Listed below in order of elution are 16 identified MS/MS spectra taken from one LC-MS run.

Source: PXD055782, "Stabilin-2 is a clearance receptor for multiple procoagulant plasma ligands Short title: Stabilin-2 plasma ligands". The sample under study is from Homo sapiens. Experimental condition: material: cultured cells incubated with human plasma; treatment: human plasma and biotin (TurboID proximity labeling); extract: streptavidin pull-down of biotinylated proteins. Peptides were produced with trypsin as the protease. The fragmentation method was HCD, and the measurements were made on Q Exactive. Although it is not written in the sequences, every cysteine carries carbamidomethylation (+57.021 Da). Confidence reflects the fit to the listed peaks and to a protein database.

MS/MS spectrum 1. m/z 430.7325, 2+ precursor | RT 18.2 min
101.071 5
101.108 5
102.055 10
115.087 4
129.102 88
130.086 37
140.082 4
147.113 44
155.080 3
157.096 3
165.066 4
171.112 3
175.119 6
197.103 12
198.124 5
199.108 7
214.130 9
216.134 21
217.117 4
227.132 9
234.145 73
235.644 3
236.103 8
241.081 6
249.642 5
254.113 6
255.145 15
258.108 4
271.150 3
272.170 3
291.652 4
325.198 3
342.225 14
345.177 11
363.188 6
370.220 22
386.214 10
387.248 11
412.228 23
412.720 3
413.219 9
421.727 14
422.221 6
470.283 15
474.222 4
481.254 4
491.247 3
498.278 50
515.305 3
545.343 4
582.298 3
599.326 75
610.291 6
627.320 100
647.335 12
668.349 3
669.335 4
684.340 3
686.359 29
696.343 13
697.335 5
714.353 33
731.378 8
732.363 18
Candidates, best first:
1. GRGVQESK	99%
Chemical formula: C34H61N13O13
Calculated monoisotopic mass: 859.4512 Da
Bonds covered: 6 of 7
Measured neutral mass: 859.450 Da
Fragment ions: imm. Q 101.071, imm. K 101.108, imm. E 102.055, y1-H2O 129.102, y1-NH3 130.086, y1 147.113, internal-GV 157.096, b2-NH3 197.103, b2 214.130, y2-H2O 216.134, y2-NH3 217.117, y2 234.145, b5++ 249.642, internal-QE 258.108, b3 271.150, a4 342.225, y3-H2O 345.177, y3 363.188, b4 370.220, parent-H2O++ 421.727, parent-NH3++ 422.221, a5 470.283, y4-NH3 474.222, b5-NH3 481.254, y4 491.247, b5 498.278, a6 599.326, b6-NH3 610.291, b6 627.320, y6 647.335, a7 686.359, b7-H2O 696.343, b7 714.353

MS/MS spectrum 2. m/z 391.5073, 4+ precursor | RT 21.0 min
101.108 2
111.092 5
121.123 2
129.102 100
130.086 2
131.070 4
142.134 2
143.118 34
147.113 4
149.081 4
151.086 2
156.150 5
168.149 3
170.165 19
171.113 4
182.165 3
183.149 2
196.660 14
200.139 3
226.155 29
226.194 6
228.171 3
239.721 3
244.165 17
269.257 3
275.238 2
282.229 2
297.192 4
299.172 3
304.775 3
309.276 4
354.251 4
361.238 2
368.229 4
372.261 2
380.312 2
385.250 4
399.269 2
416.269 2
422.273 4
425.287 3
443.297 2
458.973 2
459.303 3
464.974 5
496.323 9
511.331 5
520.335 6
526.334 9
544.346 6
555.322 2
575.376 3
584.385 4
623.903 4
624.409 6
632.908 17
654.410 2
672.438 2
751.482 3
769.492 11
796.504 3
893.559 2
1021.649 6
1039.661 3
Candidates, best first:
1. AVKPKAAKPKTAKPK	99%
Chemical formula: C72H131N21O17
Calculated monoisotopic mass: 1562.0032 Da
Bonds covered: 11 of 14
Measured neutral mass: 1562.000 Da
Fragment ions: imm. K 101.108, y1-H2O 129.102, y1-NH3 130.086, a2 143.118, y1 147.113, b2 171.113, y2-H2O 226.155, y2 244.165, internal-PKA 297.192, y3-H2O 354.251, internal-PKAA 368.229, y3 372.261, y7++ 385.250, internal-KAAK 399.269, y12+++ 422.273, y4-H2O 425.287, y4 443.297, y13+++ 464.974, internal-PKAAK 496.323, y10-H2O++ 511.331, y10++ 520.335, y5-H2O 526.334, y5 544.346, y11-H2O++ 575.376, y11++ 584.385, y12-H2O++ 623.903, y12-H2O++ isotope 624.409, y12++ 632.908, y6 672.438, y7-H2O 751.482, y7 769.492, y10-H2O 1021.649, y10 1039.661

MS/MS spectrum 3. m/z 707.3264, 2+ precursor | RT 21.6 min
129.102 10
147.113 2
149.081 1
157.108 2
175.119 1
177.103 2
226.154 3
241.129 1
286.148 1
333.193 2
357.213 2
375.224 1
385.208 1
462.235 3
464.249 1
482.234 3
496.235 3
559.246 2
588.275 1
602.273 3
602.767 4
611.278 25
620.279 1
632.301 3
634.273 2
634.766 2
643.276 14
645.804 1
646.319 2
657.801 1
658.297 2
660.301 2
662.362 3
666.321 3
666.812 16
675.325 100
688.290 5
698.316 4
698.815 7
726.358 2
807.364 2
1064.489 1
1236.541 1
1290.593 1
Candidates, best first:
1. RESGEEFRM(ox)EK	90%
Chemical formula: C57H92N18O22S
Calculated monoisotopic mass: 1412.6354 Da
Bonds covered: 5 of 10
Measured neutral mass: 1412.638 Da
Fragment ions: y1-H2O 129.102, y1 147.113, b2 286.148, b8++ 496.235, b5 559.246, b10++ 634.273, y5-CH4SO 662.362, parent-CH4SO++ 675.325, b6 688.290, parent-H2O++ 698.316, parent-NH3++ 698.815, y5 726.358

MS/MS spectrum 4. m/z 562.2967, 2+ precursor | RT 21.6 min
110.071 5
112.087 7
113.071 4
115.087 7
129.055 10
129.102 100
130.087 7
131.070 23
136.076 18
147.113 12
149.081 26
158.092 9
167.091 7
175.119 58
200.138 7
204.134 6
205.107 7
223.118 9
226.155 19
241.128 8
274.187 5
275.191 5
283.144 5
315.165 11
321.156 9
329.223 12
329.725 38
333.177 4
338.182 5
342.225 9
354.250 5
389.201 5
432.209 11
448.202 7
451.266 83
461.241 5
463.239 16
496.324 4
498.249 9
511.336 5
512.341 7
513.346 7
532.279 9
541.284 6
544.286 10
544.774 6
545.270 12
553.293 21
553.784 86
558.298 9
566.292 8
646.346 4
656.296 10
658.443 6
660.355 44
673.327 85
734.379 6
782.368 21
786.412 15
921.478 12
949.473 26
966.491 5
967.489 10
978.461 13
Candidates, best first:
1. KGRSEDIYR	99%
Chemical formula: C47H78N16O16
Calculated monoisotopic mass: 1122.5782 Da
Bonds covered: 6 of 8
Measured neutral mass: 1122.579 Da
Fragment ions: imm. R-NH3 112.087, imm. Y 136.076, y1-NH3 158.092, y1 175.119, y2-NH3 321.156, y2 338.182, b3 342.225, y3 451.266, y8++ 498.249, parent-H2O++ 553.293, parent-NH3++ 553.784, b5 558.298, y4 566.292, b6-NH3 656.296, b6 673.327, y6 782.368, b7 786.412, a8 921.478, b8 949.473, y8-NH3 978.461

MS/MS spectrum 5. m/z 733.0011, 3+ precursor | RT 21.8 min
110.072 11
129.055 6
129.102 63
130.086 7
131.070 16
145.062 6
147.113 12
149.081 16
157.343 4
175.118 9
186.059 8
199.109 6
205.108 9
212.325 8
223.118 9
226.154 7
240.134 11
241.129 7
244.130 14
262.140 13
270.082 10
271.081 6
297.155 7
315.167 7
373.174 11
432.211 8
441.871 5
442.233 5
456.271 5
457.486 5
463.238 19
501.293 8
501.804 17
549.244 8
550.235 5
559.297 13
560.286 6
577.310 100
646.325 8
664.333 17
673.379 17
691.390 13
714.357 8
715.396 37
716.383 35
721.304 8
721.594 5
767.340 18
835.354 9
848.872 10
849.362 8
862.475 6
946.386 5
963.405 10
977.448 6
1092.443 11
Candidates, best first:
1. SGVEKYPTDKEQNSNEEDK	99%
Chemical formula: C90H141N25O39
Calculated monoisotopic mass: 2195.9818 Da
Bonds covered: 11 of 18
Measured neutral mass: 2195.981 Da
Fragment ions: y1-H2O 129.102, y1-NH3 130.086, b2 145.062, y1 147.113, b3 244.130, y2 262.140, b4 373.174, internal-PTDK 442.233, b6-H2O 646.325, b6 664.333, y6 721.304, y13++ 767.340, y7 835.354, y14++ 848.872, y8-NH3 946.386, y8 963.405, y9 1092.443

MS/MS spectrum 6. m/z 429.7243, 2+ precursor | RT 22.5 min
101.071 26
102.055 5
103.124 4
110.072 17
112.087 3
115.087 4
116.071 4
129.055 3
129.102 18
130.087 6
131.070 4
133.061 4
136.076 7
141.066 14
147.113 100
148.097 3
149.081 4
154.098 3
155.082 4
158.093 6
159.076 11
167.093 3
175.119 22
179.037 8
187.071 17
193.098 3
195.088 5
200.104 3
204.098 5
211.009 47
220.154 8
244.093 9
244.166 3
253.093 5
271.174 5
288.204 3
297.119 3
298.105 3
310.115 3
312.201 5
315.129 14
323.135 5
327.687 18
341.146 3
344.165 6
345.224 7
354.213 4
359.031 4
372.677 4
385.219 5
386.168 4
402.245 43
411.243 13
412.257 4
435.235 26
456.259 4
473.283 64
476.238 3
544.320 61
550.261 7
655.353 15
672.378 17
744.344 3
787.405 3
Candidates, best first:
1. ADQAAGGLR	99%
Chemical formula: C34H59N13O13
Calculated monoisotopic mass: 857.4355 Da
Bonds covered: 8 of 8
Measured neutral mass: 857.434 Da
Fragment ions: imm. Q 101.071, imm. R-NH3 112.087, y1-NH3 158.093, a2 159.076, y1 175.119, b2 187.071, internal-QA 200.104, internal-DQ 244.093, y2-NH3 271.174, y2 288.204, b3-H2O 297.119, b3-NH3 298.105, b3 315.129, y3 345.224, y4-NH3 385.219, b4 386.168, y4 402.245, y5-NH3 456.259, y5 473.283, y6 544.320, y7-NH3 655.353, y7 672.378, y8 787.405

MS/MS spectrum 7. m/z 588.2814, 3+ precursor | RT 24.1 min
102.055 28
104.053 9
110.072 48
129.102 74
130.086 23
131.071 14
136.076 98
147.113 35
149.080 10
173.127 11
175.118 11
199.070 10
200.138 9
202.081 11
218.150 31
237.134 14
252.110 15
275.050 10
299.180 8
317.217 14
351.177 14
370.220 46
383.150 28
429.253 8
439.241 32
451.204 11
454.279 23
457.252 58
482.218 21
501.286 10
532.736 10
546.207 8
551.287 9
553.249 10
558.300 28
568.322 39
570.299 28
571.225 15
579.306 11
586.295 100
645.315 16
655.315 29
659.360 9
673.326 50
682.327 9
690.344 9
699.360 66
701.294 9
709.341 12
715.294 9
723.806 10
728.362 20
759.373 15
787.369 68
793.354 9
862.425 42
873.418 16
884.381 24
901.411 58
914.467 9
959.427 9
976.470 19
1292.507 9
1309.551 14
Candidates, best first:
1. RAAASESNNYMNHVAK	99%
Chemical formula: C72H115N25O25S
Calculated monoisotopic mass: 1761.8217 Da
Bonds covered: 13 of 15
Measured neutral mass: 1761.822 Da
Fragment ions: imm. E 102.055, imm. M 104.053, imm. H 110.072, y1-H2O 129.102, y1-NH3 130.086, imm. Y 136.076, y1 147.113, y2-H2O 200.138, internal-SN 202.081, y2 218.150, internal-HV 237.134, internal-NH 252.110, b3 299.180, y3 317.217, internal-NHV 351.177, b4 370.220, internal-MNH 383.150, b5-H2O 439.241, b9++ 451.204, y4 454.279, b5 457.252, internal-MNHV 482.218, b10++ 532.736, y5-NH3 551.287, a6 558.300, y5 568.322, b6 586.295, b7-H2O 655.315, b7 673.326, y6-NH3 682.327, y6 699.360, b13-NH3++ 715.294, b13++ 723.806, a8 759.373, b8 787.369, y7 862.425, a9 873.418, b9-NH3 884.381, b9 901.411, y8 976.470, b12 1309.551

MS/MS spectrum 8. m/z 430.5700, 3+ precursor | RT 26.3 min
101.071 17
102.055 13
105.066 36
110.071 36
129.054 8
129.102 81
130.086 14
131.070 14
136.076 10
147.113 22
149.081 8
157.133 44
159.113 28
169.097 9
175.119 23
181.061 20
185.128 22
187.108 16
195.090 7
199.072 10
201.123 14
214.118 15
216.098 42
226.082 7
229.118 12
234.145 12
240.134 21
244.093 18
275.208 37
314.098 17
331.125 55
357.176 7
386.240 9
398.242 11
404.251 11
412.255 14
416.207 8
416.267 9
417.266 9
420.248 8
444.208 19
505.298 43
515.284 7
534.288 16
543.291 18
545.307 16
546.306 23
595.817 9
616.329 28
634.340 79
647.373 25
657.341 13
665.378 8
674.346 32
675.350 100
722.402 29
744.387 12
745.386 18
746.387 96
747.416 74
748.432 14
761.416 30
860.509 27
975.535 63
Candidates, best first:
1. VSQDLIETEKK	99%
Chemical formula: C55H96N14O21
Calculated monoisotopic mass: 1288.6874 Da
Bonds covered: 9 of 10
Measured neutral mass: 1288.688 Da
Fragment ions: imm. Q 101.071, imm. E 102.055, y1-H2O 129.102, y1-NH3 130.086, y1 147.113, a2 159.113, b2-H2O 169.097, b2 187.108, y2 275.208, internal-SQD 331.125, internal-QDL 357.176, y3-H2O 386.240, y3 404.251, internal-SQDL 444.208, y4 505.298, y9-H2O++ 543.291, y10++ 595.817, y5-H2O 616.329, y5 634.340, y7 860.509, y8 975.535

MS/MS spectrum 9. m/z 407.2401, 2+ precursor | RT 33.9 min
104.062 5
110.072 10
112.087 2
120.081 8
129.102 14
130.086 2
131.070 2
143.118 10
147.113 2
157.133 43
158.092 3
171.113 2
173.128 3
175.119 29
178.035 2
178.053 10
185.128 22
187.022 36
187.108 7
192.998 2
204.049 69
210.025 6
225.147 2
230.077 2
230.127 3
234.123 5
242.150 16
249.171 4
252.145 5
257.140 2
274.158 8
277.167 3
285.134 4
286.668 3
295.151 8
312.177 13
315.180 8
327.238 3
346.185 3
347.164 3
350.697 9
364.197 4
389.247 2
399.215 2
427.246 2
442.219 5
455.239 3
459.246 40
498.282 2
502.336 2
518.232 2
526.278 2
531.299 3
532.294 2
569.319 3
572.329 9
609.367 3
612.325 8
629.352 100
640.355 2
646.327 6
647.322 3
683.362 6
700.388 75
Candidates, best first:
1. LAGLFHR	99%
Chemical formula: C38H60N12O8
Calculated monoisotopic mass: 812.4657 Da
Bonds covered: 6 of 6
Measured neutral mass: 812.466 Da
Fragment ions: imm. H 110.072, imm. R-NH3 112.087, imm. F 120.081, internal-GL-CO 143.118, a2 157.133, y1-NH3 158.092, internal-GL 171.113, y1 175.119, b2 185.128, b3 242.150, internal-FH-CO 257.140, internal-FH 285.134, y4++ 286.668, y2-NH3 295.151, y2 312.177, y5++ 315.180, y6++ 350.697, y3-NH3 442.219, internal-GLFH 455.239, y3 459.246, y4 572.329, y5-NH3 612.325, y5 629.352, y6-NH3 683.362, y6 700.388

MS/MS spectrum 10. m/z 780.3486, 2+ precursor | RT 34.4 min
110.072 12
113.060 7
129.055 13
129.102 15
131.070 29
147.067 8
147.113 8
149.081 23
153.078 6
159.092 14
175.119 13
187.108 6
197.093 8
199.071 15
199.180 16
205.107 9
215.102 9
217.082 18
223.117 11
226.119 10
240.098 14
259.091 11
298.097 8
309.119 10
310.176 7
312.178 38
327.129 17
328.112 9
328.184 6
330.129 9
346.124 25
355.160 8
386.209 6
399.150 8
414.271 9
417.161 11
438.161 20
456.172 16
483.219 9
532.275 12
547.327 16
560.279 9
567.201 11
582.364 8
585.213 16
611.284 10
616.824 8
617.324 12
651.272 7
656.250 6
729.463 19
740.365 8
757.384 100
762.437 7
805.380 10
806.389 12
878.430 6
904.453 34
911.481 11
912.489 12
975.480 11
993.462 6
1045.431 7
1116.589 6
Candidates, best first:
1. (pyro)-QQSEEAFPQEQQK	99%
Chemical formula: C66H98N18O26
Calculated monoisotopic mass: 1558.6900 Da
Bonds covered: 8 of 12
Measured neutral mass: 1558.683 Da
Fragment ions: y1-H2O 129.102, y1 147.113, b2 240.098, b3-H2O 309.119, b3 327.129, internal-SEE-H2O 328.112, internal-EEA 330.129, internal-SEE 346.124, internal-PQE 355.160, internal-SEEA 417.161, b4-H2O 438.161, b4 456.172, internal-PQEQ 483.219, y4 532.275, b5-H2O 567.201, b5 585.213, b6 656.250, y6-NH3 740.365, y6 757.384, y7 904.453, y8 975.480

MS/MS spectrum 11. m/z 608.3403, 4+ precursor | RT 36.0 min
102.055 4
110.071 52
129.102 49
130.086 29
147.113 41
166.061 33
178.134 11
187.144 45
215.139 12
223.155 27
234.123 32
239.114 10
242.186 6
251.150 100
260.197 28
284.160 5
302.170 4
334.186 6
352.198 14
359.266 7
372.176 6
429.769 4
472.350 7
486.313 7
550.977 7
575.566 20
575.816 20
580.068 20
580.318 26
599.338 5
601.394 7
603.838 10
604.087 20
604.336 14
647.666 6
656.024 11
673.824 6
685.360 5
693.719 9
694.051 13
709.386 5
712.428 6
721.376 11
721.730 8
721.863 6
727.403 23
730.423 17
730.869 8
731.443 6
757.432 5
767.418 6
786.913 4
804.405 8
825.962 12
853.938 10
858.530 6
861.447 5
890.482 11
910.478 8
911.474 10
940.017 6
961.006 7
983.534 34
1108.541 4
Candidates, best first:
1. LHTLSVEHQREELKEELVLK	99%
Chemical formula: C107H180N30O34
Calculated monoisotopic mass: 2429.3278 Da
Bonds covered: 15 of 19
Measured neutral mass: 2429.332 Da
Fragment ions: imm. E 102.055, imm. H 110.071, y1-H2O 129.102, y1-NH3 130.086, y1 147.113, internal-TL-CO 187.144, internal-TL 215.139, a2 223.155, internal-HT 239.114, y2-H2O 242.186, b2 251.150, y2 260.197, internal-TLS-H2O 284.160, internal-TLS 302.170, b3-H2O 334.186, b3 352.198, y3 359.266, internal-EEL 372.176, y7++ 429.769, y4 472.350, y8++ 486.313, y13+++ 550.977, y19++++ 580.068, y19++++ isotope 580.318, y5 601.394, parent-H2O++++ 603.838, parent-NH3++++ 604.087, parent-NH3++++ isotope 604.336, y16+++ 656.024, y17+++ 693.719, y17+++ isotope 694.051, y6-H2O 712.428, y18+++ 727.403, y12++ 757.432, b13++ 786.913, y13++ 825.962, y7 858.530, y14++ 890.482, y15++ 940.017, y16++ 983.534

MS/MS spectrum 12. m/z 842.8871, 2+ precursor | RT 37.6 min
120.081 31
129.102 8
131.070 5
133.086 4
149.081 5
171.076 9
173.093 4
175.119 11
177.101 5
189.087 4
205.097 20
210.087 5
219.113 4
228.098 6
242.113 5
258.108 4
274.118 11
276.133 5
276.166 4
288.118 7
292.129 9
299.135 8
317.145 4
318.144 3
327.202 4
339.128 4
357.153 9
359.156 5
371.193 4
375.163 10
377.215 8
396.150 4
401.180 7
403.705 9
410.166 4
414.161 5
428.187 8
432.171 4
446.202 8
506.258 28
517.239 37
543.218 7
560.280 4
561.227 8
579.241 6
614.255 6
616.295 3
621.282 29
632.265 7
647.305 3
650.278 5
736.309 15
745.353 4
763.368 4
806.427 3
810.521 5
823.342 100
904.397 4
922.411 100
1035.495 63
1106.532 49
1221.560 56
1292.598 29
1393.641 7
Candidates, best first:
1. FGSTADALVSDDETTR	99%
Chemical formula: C69H109N19O30
Calculated monoisotopic mass: 1683.7588 Da
Bonds covered: 14 of 15
Measured neutral mass: 1683.760 Da
Fragment ions: imm. F 120.081, internal-ST-H2O 171.076, internal-TA 173.093, y1 175.119, a2 177.101, internal-ST 189.087, b2 205.097, internal-ADA 258.108, b3-H2O 274.118, y2 276.166, internal-TAD 288.118, b3 292.129, internal-GSTA 317.145, internal-TADA 359.156, internal-ADAL 371.193, b4-H2O 375.163, y3 377.215, b5-H2O 446.202, y4 506.258, b6-H2O 561.227, b6 579.241, y5 621.282, b7-H2O 632.265, b7 650.278, y6 736.309, b8-H2O 745.353, b8 763.368, y7 823.342, y8-H2O 904.397, y8 922.411, y9 1035.495, y10 1106.532, y11 1221.560, y12 1292.598, y13 1393.641

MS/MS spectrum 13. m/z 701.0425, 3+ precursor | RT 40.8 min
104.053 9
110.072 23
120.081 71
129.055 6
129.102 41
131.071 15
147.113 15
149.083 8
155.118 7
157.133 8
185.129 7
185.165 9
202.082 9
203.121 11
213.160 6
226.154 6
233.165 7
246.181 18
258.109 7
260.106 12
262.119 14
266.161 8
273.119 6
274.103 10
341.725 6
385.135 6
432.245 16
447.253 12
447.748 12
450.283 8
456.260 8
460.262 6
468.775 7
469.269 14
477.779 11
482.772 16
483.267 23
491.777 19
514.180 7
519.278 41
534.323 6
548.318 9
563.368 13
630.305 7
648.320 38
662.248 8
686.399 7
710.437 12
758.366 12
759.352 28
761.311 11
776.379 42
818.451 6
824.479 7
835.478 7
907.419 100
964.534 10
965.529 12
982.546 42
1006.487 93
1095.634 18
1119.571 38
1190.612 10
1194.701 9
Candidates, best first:
1. HKLALFNSAIVMQESGEVK	99%
Chemical formula: C93H153N25O28S
Calculated monoisotopic mass: 2100.1038 Da
Bonds covered: 15 of 18
Measured neutral mass: 2100.106 Da
Fragment ions: imm. M 104.053, imm. H 110.072, imm. F 120.081, y1-H2O 129.102, y1 147.113, internal-LA-CO 157.133, internal-LA 185.129, internal-IV-CO 185.165, internal-NS 202.082, internal-IV 213.160, y2 246.181, internal-QE 258.109, internal-MQ 260.106, internal-FN 262.119, b2 266.161, internal-NSA 273.119, internal-ESG 274.103, y4 432.245, b8-H2O++ 447.253, b8-NH3++ 447.748, b4 450.283, b8++ 456.260, b9-H2O++ 482.772, b9-NH3++ 483.267, b9++ 491.777, y5 519.278, b10++ 548.318, b5 563.368, y6-H2O 630.305, y6 648.320, b6 710.437, y7-H2O 758.366, y7-NH3 759.352, y7 776.379, b7 824.479, y8 907.419, b9-H2O 964.534, b9-NH3 965.529, b9 982.546, y9 1006.487, b10 1095.634, y10 1119.571, y11 1190.612, b11 1194.701

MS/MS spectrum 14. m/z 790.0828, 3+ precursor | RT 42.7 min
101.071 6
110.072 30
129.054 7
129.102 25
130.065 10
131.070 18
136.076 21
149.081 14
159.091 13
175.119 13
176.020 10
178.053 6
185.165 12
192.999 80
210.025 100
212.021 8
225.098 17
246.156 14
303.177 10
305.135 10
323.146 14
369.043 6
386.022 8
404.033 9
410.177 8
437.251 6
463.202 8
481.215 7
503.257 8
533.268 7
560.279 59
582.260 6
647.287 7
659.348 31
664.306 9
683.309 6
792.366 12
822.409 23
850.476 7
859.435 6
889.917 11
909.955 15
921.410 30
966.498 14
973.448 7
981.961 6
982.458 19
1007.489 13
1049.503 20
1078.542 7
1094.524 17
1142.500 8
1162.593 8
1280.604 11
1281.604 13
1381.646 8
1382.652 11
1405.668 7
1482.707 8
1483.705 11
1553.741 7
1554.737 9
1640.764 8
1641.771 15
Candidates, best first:
1. LVSHLTAQLNELKEQMTEQR	99%
Chemical formula: C100H170N30O34S
Calculated monoisotopic mass: 2367.2216 Da
Bonds covered: 14 of 19
Measured neutral mass: 2367.227 Da
Fragment ions: imm. Q 101.071, imm. H 110.072, y1 175.119, a2 185.165, y2 303.177, b4 437.251, y4 533.268, y5-NH3 647.287, y5 664.306, y6 792.366, b8 850.476, y14++ 859.435, y15++ 909.955, y7 921.410, y16++ 966.498, y8 1049.503, y18++ 1078.542, y9 1162.593, y11 1405.668

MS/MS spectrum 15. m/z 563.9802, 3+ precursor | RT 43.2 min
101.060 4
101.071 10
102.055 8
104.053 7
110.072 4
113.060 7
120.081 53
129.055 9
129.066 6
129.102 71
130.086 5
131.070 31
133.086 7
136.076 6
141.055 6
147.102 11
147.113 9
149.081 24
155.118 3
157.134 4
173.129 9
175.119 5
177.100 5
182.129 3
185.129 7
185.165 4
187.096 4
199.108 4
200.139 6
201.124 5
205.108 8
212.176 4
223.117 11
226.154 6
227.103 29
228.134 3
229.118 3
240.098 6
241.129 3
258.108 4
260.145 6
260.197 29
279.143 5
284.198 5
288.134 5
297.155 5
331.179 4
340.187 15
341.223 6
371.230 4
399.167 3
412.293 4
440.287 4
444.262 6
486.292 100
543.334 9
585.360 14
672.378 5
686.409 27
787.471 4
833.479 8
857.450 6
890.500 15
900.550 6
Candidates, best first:
1. MKALVEQGFTVPEIK	99%
Chemical formula: C77H128N18O22S
Calculated monoisotopic mass: 1688.9171 Da
Bonds covered: 12 of 14
Measured neutral mass: 1688.919 Da
Fragment ions: imm. Q 101.071, imm. E 102.055, imm. M 104.053, imm. F 120.081, y1-H2O 129.102, y1-NH3 130.086, y1 147.113, internal-AL-CO 157.134, internal-TV-CO 173.129, internal-AL 185.129, internal-PE-CO 199.108, internal-KA 200.139, internal-TV 201.124, internal-PE 227.103, internal-VE 229.118, internal-EQ-H2O 240.098, internal-EQ 258.108, b2 260.145, y2 260.197, internal-ALV 284.198, b3 331.179, internal-PEI 340.187, y3-H2O 371.230, internal-KALV 412.293, b4 444.262, y4 486.292, b5 543.334, y5 585.360, b6 672.378, y6 686.409, y7 833.479, b8 857.450, y8 890.500

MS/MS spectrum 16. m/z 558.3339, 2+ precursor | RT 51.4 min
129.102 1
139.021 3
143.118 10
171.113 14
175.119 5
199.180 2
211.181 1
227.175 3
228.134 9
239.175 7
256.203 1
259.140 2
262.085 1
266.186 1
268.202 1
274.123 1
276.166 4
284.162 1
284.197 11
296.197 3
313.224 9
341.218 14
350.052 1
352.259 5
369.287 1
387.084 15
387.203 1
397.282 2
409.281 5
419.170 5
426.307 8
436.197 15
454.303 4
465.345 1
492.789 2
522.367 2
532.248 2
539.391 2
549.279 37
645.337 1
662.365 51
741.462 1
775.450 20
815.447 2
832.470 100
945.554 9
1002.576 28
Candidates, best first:
1. LGIGLLLCTR	99%
Chemical formula: C49H90N14O13S
Calculated monoisotopic mass: 1114.6533 Da
Bonds covered: 9 of 9
Measured neutral mass: 1114.653 Da
Fragment ions: a2 143.118, b2 171.113, y1 175.119, internal-LL-CO 199.180, internal-LL 227.175, internal-GIG 228.134, a3 256.203, y2-NH3 259.140, internal-CT 262.085, b3-H2O 266.186, internal-LC 274.123, y2 276.166, b3 284.197, a4 313.224, b4 341.218, internal-LLC 387.203, internal-IGLL 397.282, y3-NH3 419.170, a5 426.307, y3 436.197, b5 454.303, y9-H2O++ 492.789, y4 549.279, y5-NH3 645.337, y5 662.365, y6 775.450, y7-NH3 815.447, y7 832.470, y8 945.554, y9 1002.576